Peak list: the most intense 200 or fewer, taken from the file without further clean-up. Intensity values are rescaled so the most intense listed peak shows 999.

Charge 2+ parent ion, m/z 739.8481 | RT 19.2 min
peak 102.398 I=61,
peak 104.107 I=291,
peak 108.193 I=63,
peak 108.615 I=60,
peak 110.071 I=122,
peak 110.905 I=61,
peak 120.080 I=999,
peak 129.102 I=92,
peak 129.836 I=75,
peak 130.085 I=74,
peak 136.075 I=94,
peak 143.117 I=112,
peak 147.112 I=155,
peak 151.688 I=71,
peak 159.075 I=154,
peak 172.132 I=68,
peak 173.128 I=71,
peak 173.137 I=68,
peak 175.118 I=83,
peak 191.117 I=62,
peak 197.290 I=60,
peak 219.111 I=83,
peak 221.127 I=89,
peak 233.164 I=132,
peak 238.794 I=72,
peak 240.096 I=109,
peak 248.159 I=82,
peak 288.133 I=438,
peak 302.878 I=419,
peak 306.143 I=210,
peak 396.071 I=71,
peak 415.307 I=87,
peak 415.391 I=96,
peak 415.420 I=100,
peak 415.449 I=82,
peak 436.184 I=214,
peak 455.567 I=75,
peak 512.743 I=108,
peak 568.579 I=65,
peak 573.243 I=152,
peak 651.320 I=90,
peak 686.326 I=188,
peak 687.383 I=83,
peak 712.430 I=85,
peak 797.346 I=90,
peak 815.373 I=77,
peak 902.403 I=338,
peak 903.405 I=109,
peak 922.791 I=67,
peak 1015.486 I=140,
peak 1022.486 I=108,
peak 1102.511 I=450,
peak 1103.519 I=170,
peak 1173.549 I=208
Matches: unknown

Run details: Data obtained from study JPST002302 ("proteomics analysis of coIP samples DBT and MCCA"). Sample from Mus musculus. Experimental condition: treatment: anti-DBT antibody pull-down. The protease here was trypsin. Fragmentation: HCD; instrument: Q Exactive.